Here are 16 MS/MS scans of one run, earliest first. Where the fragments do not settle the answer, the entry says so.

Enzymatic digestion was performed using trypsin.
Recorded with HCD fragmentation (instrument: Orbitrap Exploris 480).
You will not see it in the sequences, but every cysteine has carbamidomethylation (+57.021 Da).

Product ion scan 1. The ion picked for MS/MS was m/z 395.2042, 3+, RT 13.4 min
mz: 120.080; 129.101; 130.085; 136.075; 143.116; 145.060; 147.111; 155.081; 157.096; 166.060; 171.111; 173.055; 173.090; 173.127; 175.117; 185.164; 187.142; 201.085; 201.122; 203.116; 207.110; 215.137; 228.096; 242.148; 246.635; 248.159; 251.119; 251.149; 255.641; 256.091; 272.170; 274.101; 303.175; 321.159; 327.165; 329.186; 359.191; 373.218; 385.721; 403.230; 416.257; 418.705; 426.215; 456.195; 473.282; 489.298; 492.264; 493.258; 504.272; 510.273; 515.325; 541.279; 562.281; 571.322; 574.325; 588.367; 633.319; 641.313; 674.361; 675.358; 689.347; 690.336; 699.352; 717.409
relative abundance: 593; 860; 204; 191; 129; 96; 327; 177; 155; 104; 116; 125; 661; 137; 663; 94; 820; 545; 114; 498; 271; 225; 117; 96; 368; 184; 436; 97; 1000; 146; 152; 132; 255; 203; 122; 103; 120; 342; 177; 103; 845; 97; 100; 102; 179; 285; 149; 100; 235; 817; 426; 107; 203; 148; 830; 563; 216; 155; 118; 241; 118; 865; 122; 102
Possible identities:
1) SFLHTAQHSR (prob. 60%)
Fragment annotation: 120.080 immonium F, 175.117 y1, 207.110 a2, 418.705 y7++, 699.352 y6

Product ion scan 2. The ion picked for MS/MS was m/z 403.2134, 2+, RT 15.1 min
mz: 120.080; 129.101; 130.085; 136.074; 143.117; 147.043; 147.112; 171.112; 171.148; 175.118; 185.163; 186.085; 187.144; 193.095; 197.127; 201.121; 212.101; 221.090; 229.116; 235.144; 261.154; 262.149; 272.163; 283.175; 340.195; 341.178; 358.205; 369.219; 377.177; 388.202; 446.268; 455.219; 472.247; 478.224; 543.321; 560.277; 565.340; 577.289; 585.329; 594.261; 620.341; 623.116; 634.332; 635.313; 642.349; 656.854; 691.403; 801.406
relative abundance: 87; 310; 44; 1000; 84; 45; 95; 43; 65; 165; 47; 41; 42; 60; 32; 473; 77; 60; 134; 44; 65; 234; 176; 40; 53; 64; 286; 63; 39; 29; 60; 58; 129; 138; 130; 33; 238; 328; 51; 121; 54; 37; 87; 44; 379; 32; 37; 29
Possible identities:
1) YGINPNK (prob. 99%)
Modified residues: none
Fragment annotation: 129.101 y1-H2O, 130.085 y1-NH3, 136.074 immonium Y, 147.112 y1, 193.095 a2, 221.090 b2, 261.154 y2, 340.195 y3-H2O, 341.178 y3-NH3, 358.205 y3, 455.219 y4-NH3, 472.247 y4, 585.329 y5, 642.349 y6

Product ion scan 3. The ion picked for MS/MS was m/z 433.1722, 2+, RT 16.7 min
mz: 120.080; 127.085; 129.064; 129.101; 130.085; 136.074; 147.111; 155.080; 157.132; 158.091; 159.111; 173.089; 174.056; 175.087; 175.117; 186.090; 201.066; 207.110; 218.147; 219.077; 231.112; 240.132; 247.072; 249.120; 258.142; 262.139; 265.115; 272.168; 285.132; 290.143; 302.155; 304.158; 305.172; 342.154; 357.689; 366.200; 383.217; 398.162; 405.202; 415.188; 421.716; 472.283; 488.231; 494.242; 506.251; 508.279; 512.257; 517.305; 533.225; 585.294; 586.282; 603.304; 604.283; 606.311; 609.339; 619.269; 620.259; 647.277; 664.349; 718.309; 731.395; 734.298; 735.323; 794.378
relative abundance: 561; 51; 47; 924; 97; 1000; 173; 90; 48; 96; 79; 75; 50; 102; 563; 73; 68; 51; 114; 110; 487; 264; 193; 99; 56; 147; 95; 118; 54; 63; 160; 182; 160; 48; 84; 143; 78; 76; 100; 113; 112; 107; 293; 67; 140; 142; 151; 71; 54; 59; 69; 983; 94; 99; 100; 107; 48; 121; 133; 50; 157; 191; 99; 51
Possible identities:
1) MDMPEDK (prob. 90%)
Modified residues: none
Fragment annotation: 129.101 y1-H2O, 130.085 y1-NH3, 147.111 y1, 219.077 a2, 247.072 b2, 262.139 y2, 488.231 y4, 619.269 y5, 734.298 y6

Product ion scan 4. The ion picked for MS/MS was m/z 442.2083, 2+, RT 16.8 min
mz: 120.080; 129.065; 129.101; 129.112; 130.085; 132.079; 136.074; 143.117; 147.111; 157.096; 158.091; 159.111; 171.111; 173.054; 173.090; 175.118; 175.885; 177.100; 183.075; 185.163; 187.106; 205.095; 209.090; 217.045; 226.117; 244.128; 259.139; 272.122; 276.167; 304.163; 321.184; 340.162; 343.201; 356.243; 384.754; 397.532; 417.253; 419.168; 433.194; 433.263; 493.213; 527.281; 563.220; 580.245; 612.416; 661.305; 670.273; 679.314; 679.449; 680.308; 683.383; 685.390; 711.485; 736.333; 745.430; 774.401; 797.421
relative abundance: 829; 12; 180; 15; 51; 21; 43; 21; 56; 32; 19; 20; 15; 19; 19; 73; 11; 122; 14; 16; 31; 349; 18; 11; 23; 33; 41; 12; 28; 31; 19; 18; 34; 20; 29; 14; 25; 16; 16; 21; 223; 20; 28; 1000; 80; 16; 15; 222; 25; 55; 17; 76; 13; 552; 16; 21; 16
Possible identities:
1) FGVSGCTR (prob. 99%)
Modified residues: only the fixed ones
Fragment annotation: 120.080 immonium F, 129.101 int(GV-CO), 129.112 immonium R, 157.096 int(GV), 158.091 y1-NH3, 159.111 int(VS-CO), 175.118 y1, 177.100 a2, 187.106 int(VS), 205.095 b2, 226.117 int(GVS-H2O), 244.128 int(GVS), 259.139 y2-NH3, 276.167 y2, 304.163 b3, 340.162 y6++, 419.168 y3-NH3, 433.194 precursor-H2O++, 493.213 y4, 563.220 y5-NH3, 580.245 y5, 661.305 y6-H2O, 679.314 y6, 736.333 y7

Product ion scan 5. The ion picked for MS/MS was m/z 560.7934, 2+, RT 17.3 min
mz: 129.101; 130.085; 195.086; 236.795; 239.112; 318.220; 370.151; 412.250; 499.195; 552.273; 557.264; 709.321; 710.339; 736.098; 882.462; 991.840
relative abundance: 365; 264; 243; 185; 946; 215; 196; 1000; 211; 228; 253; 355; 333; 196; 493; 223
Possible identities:
1) THMEPLPPAK (prob. 90%)
Modified residues: none
Fragment annotation: 129.101 y1-H2O, 130.085 y1-NH3, 239.112 b2, 370.151 b3, 412.250 y4, 499.195 b4, 552.273 precursor-NH3++, 709.321 b6, 882.462 y8

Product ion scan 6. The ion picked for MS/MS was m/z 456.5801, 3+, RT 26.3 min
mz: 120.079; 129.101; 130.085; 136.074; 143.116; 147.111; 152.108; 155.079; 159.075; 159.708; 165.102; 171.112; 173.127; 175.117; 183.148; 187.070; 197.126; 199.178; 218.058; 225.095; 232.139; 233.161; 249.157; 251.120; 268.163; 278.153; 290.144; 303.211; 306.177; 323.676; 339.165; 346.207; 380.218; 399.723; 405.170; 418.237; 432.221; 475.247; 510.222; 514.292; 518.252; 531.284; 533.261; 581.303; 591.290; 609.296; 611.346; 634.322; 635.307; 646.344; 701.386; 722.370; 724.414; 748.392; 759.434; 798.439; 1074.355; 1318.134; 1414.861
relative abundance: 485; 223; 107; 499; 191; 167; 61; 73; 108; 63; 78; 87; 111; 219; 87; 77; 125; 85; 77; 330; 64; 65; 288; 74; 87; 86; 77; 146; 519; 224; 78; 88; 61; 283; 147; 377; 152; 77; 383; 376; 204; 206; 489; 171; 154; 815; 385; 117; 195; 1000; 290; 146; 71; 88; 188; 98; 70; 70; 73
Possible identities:
1) SHGIDVILDDRK (prob. 99%)
Modified residues: none
Fragment annotation: 129.101 y1-H2O, 130.085 y1-NH3, 147.111 y1, 152.108 y2++, 225.095 b2, 303.211 y2, 323.676 y5++, 380.218 y6++, 418.237 y3, 510.222 b5, 533.261 y4, 609.296 b6, 646.344 y5, 722.370 b7, 759.434 y6
Looks chimeric with: LPGIVAEGR (2+), giving 175.117 y1, 232.139 y2, 268.163 b3, 531.284 y5, 701.386 y7, 798.439 y8

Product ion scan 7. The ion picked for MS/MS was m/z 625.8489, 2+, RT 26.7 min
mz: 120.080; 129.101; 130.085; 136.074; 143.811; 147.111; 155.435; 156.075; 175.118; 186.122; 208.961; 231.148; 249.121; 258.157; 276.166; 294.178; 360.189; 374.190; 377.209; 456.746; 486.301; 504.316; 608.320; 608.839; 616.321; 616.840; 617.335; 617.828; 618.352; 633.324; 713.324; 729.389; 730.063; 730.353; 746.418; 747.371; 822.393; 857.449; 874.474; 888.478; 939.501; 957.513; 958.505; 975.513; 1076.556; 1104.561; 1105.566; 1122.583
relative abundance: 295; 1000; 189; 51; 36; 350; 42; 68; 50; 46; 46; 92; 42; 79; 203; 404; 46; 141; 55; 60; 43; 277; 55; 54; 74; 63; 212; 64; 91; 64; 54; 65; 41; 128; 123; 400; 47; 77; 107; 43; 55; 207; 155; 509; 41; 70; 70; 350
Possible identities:
1) KFTQQNPLFK (prob. 99%)
Modified residues: none
Fragment annotation: 120.080 immonium F, 129.101 y1-H2O, 130.085 y1-NH3, 147.111 y1, 249.121 int(FT), 258.157 b2-H2O, 276.166 b2, 294.178 y2, 360.189 b3-NH3, 374.190 b6++, 377.209 b3, 486.301 y4-H2O, 504.316 y4, 616.321 b5-NH3, 616.840 precursor-H2O++, 617.335 precursor-NH3++, 618.352 y5, 633.324 b5, 729.389 y6-NH3, 730.353 b6-NH3, 746.418 y6, 747.371 b6, 857.449 y7-NH3, 874.474 y7, 939.501 b8-H2O, 957.513 b8, 958.505 y8-NH3, 975.513 y8, 1104.561 b9, 1105.566 y9-NH3, 1122.583 y9

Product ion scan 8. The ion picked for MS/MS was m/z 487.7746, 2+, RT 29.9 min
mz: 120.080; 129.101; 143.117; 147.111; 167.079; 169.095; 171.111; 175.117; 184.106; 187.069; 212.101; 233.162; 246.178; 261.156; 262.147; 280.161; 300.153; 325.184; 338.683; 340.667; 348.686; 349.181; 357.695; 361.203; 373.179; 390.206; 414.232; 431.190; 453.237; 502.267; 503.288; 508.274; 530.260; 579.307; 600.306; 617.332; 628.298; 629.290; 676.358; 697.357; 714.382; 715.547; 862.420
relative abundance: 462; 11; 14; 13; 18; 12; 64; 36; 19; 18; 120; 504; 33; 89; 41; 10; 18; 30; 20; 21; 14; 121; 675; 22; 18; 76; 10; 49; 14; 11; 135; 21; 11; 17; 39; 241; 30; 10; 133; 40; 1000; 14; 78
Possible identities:
1) FLPNLQSR (prob. 99%)
Modified residues: none
Fragment annotation: 120.080 immonium F, 175.117 y1, 184.106 int(PN-CO), 212.101 int(PN), 233.162 a2, 261.156 b2, 262.147 y2, 325.184 int(LPN), 348.686 y6-H2O++, 349.181 y6-NH3++, 357.695 y6++, 373.179 y3-NH3, 390.206 y3, 414.232 y7++, 503.288 y4, 600.306 y5-NH3, 617.332 y5, 697.357 y6-NH3, 714.382 y6

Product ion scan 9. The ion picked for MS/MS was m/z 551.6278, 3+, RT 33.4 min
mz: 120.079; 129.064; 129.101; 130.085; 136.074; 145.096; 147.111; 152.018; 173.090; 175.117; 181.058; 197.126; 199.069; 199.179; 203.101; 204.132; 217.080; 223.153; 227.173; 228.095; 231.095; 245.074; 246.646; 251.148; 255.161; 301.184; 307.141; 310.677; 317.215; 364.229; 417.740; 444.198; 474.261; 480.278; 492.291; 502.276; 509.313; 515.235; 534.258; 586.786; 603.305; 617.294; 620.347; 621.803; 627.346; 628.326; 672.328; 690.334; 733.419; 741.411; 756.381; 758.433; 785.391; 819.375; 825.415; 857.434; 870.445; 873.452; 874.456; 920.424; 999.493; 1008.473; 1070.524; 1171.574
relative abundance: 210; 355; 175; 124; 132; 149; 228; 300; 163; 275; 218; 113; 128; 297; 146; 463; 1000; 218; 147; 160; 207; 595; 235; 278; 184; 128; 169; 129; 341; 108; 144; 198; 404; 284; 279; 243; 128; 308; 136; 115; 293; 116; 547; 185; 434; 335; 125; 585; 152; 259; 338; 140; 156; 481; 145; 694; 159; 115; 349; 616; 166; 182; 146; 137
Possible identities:
1) HILQQLTESEGLER (prob. 90%)
Modified residues: none
Fragment annotation: 175.117 y1, 223.153 a2, 246.646 b4++, 251.148 b2, 310.677 b5++, 364.229 b3, 417.740 b7++, 474.261 y4, 492.291 b4, 603.305 y5, 620.347 b5, 672.328 y6-H2O, 690.334 y6, 733.419 b6, 819.375 y7, 920.424 y8
Looks chimeric with: DETEFYLGK (2+), giving 147.111 y1, 204.132 y2, 245.074 b2, 317.215 y3, 480.278 y4, 627.346 y5, 756.381 y6, 857.434 y7

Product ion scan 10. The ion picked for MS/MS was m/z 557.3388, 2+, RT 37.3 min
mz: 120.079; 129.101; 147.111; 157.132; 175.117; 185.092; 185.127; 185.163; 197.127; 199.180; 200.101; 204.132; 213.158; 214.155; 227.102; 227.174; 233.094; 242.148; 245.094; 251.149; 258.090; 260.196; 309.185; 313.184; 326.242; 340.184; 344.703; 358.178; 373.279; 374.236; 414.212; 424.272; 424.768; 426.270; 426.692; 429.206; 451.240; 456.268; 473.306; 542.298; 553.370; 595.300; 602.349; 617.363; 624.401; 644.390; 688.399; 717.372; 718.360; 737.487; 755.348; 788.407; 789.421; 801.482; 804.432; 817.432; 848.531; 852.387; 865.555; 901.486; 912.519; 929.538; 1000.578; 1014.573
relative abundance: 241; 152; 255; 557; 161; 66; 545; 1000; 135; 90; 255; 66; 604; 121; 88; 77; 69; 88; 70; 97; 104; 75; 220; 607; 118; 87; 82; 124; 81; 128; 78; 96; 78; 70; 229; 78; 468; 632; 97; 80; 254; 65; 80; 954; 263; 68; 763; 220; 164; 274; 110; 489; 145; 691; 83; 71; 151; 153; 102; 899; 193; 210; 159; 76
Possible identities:
1) LAQLAPM(+15.99)LLK (prob. 99%)
Modified residues: oxidation on M7
Fragment annotation: 129.101 y1-H2O, 147.111 y1, 157.132 a2, 185.127 b2, 260.196 y2, 309.185 y5++, 313.184 b3, 344.703 y6++, 358.178 int(PM(+15.99)L), 373.279 y3, 426.270 b4, 553.370 y5-CH4SO, 617.363 y5, 624.401 y6-CH4SO, 688.399 y6, 737.487 y7-CH4SO, 801.482 y7, 912.519 y8-NH3, 929.538 y8, 1000.578 y9

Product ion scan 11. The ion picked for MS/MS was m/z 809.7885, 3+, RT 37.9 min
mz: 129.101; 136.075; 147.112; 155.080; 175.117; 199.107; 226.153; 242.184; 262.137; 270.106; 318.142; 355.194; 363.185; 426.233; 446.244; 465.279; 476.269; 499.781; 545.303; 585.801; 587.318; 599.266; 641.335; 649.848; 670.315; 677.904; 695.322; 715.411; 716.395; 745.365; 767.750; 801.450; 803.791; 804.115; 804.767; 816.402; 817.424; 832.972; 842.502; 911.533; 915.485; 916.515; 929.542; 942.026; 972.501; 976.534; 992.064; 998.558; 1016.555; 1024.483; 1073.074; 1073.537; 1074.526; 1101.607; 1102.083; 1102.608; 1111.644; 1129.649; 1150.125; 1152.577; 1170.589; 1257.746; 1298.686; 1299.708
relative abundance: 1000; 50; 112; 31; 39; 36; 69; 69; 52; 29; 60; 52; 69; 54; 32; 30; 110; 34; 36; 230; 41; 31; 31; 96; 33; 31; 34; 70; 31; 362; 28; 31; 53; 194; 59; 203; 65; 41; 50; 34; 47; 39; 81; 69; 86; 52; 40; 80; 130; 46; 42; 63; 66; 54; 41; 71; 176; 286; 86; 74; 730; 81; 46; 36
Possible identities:
1) KPGYVAVTLSLKPTGVAPGDITDK (prob. 99%)
Modified residues: none
Fragment annotation: 129.101 y1-H2O, 136.075 immonium Y, 147.112 y1, 155.080 int(PG), 199.107 int(PT), 226.153 b2, 242.184 int(LK), 262.137 y2, 270.106 int(PGD), 318.142 int(PGY), 355.194 int(PTGV), 363.185 y3, 426.233 int(PTGVA), 446.244 b4, 465.279 b9++, 476.269 y4, 499.781 b10-H2O++, 545.303 b5, 585.801 y12++, 587.318 int(PGYVAV), 599.266 int(PGDITD), 641.335 y13-NH3++, 649.848 y13++, 677.904 b13++, 715.411 b7, 745.365 y7, 803.791 precursor-H2O+++, 804.115 precursor-NH3+++, 816.402 y8, 832.972 b17-H2O++, 911.533 b9-H2O, 915.485 y9, 929.542 b9, 942.026 y19++, 972.501 y10, 976.534 b20++, 998.558 b10-H2O, 1016.555 b10, 1073.074 y21++, 1073.537 y11, 1101.607 y22++, 1111.644 b11-H2O, 1129.649 b11, 1150.125 y23++, 1152.577 y12-H2O, 1170.589 y12, 1257.746 b12, 1298.686 y13

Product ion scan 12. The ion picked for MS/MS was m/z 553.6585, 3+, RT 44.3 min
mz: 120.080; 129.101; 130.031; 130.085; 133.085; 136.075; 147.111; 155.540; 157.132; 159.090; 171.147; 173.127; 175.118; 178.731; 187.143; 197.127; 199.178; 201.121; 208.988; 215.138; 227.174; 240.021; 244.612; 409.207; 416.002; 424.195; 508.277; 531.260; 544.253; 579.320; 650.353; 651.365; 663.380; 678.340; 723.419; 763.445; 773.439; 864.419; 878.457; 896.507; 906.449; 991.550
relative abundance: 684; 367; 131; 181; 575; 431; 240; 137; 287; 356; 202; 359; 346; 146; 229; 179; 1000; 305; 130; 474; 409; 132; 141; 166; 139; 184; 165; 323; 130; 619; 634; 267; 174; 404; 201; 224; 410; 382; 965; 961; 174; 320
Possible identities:
1) LTSRPILDIALQYR (prob. 99%)
Modified residues: none
Fragment annotation: 136.075 immonium Y, 175.118 y1, 187.143 a2, 197.127 b2-H2O, 199.178 int(IL-CO), 215.138 b2, 227.174 int(IL), 579.320 y4, 650.353 y5, 651.365 b6-NH3, 763.445 y6, 773.439 y13++, 878.457 y7, 896.507 b8, 991.550 y8

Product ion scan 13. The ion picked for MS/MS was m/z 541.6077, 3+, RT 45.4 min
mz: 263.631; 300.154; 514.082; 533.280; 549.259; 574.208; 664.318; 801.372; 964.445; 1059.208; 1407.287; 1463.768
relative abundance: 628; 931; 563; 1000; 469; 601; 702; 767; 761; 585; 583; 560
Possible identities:
1) IGEIFVYHMPFNR (prob. 90%)
Modified residues: none
Fragment annotation: 300.154 b3, 533.280 y4, 664.318 y5, 801.372 y6, 964.445 y7

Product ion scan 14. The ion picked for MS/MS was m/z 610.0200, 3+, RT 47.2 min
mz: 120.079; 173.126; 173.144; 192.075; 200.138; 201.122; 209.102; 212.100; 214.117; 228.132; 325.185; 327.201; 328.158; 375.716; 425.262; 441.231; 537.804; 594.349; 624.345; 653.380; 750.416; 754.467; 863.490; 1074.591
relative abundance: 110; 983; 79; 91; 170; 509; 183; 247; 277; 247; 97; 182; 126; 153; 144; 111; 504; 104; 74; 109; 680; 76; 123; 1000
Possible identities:
1) TVLNVNIPNLPLDHIR (prob. 90%)
Modified residues: none
Fragment annotation: 173.126 a2, 200.138 int(LN-CO), 201.122 b2, 212.100 int(PN), 214.117 int(NV), 228.132 int(LN), 325.185 int(NIP), 327.201 int(VLN), 328.158 int(NVN), 375.716 y6++, 425.262 y3, 537.804 y9++, 594.349 y10++, 624.345 b6-NH3, 653.380 y5, 750.416 y6, 1074.591 y9

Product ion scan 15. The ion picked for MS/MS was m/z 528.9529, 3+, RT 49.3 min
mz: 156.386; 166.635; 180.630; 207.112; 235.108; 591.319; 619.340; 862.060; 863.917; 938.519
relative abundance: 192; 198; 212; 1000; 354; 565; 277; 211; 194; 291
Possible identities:
1) SFLADLPHLPGVYR (prob. 90%)
Modified residues: none
Fragment annotation: 207.112 a2, 235.108 b2, 591.319 y5, 619.340 y11++, 938.519 y8

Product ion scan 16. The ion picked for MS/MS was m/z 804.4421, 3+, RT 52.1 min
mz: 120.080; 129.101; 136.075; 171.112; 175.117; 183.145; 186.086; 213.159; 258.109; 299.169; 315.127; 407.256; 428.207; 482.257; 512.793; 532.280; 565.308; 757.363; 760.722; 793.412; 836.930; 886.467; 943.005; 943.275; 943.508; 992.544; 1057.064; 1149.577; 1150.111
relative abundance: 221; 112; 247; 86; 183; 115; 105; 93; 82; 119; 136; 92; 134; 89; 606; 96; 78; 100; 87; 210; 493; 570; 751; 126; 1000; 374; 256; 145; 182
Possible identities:
1) IGQEVIVSFLEGDPDRPIITGR (prob. 90%)
Modified residues: none
Fragment annotation: 120.080 immonium F, 171.112 b2, 175.117 y1, 186.086 int(GQ), 213.159 int(VI), 258.109 int(QE), 299.169 b3, 315.127 int(GQE), 428.207 b4, 512.793 y9++, 793.412 y14++, 836.930 y15++, 886.467 y16++, 943.005 y17++, 943.508 y17++ isotope, 992.544 y18++, 1057.064 y19++, 1149.577 y21++